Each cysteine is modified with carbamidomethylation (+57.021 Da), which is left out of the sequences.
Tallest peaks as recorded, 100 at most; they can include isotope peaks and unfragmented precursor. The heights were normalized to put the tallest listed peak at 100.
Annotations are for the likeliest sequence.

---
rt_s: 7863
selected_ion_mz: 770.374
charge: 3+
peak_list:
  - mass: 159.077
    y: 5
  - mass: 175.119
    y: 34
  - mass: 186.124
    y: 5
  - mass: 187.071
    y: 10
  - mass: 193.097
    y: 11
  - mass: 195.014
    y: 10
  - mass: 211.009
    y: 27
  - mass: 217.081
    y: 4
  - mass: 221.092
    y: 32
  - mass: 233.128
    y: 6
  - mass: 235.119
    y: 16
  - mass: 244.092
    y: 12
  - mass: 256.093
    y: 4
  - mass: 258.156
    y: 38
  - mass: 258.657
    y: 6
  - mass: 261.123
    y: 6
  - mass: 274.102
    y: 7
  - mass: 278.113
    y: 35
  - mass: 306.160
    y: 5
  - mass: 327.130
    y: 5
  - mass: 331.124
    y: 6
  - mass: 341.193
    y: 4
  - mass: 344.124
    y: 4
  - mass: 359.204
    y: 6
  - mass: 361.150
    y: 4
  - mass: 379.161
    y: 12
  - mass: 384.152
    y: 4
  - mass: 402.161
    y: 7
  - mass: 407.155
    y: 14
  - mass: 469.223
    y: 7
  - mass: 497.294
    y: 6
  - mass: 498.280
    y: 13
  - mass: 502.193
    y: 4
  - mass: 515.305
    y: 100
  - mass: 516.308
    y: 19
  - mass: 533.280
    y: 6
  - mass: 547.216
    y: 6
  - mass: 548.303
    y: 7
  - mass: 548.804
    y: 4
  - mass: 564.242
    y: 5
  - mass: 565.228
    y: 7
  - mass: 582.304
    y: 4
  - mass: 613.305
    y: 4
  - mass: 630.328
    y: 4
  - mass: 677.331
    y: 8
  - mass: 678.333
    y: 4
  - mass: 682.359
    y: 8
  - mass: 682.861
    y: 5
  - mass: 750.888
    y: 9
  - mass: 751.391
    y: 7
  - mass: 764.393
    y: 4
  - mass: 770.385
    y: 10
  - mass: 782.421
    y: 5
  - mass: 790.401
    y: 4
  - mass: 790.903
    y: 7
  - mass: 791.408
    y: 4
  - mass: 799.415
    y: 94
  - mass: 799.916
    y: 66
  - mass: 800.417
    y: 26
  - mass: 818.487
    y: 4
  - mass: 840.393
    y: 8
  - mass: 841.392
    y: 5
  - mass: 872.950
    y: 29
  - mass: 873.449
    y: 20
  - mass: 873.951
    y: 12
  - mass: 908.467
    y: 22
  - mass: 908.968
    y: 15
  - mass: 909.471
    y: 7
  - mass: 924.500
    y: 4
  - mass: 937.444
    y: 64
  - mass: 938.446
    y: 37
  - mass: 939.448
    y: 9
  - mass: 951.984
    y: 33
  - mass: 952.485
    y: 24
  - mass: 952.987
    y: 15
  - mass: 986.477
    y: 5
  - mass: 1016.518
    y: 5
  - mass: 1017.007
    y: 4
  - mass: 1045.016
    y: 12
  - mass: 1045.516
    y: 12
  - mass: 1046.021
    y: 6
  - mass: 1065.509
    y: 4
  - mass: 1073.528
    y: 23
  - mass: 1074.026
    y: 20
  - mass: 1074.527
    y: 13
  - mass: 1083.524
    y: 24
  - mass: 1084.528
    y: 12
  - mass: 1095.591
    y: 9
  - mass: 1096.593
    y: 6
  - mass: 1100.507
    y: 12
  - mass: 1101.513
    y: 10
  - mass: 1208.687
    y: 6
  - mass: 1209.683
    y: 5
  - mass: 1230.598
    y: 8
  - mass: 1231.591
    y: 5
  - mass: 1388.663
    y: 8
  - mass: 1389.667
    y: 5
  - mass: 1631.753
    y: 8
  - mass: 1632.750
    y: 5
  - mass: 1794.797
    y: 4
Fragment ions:
- int SA, 159.077
- y1, 175.119
- int GE, 187.071
- a2, 193.097
- int ES, 217.081
- b2, 221.092
- int PH, 235.119
- int GGE, 244.092
- int GES-H2O, 256.093
- y4++, 258.156
- y4++ isotope, 258.657
- int GES, 274.102
- b3, 278.113
- int GGES, 331.124
- int PSR, 341.193
- a4, 379.161
- b4, 407.155
- y4-H2O, 497.294
- y4-NH3, 498.280
- y4, 515.305
- y4 isotope, 516.308
- b6-H2O, 547.216
- b6, 565.228
- y9++, 582.304
- y5-NH3, 613.305
- y5, 630.328
- y11++, 682.359
- y11++ isotope, 682.861
- y12++, 750.888
- y12++ isotope, 751.391
- y13-NH3++, 790.903
- y13-NH3++ isotope, 791.408
- y13++, 799.415
- y13++ isotope, 799.916
- y13++ 2nd isotope, 800.417
- b15++, 840.393
- y14++, 872.950
- y14++ isotope, 873.449
- y14++ 2nd isotope, 873.951
- y15++, 908.467
- y15++ isotope, 908.968
- y15++ 2nd isotope, 909.471
- y16++, 951.984
- y16++ isotope, 952.485
- y16++ 2nd isotope, 952.987
- y18++, 1045.016
- y18++ isotope, 1045.516
- y18++ 2nd isotope, 1046.021
- y19++, 1073.528
- y19++ isotope, 1074.026
- y19++ 2nd isotope, 1074.527
- b16, 1794.797
Best hit: YGGESAFPHSLSLFWDPSRR
Estimated confidence: confident
Modified residues: none
Formula: C106H149N29O30
Calculated monoisotopic mass: 2308.1025 Da
Protein: Pseudouridylate synthase RPUSD4, mitochondrial (LtaPh_0102800, A0A640K7I0)
Protein positions: 340-359
Organism: Leishmania tarentolae
Measured neutral mass: 2308.100 Da

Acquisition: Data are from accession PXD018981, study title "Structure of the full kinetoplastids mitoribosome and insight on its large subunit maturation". The study's record names Leishmania tarentolae and Trypanosoma cruzi cruzi. Protease used: trypsin. These are HCD spectra acquired on Q Exactive.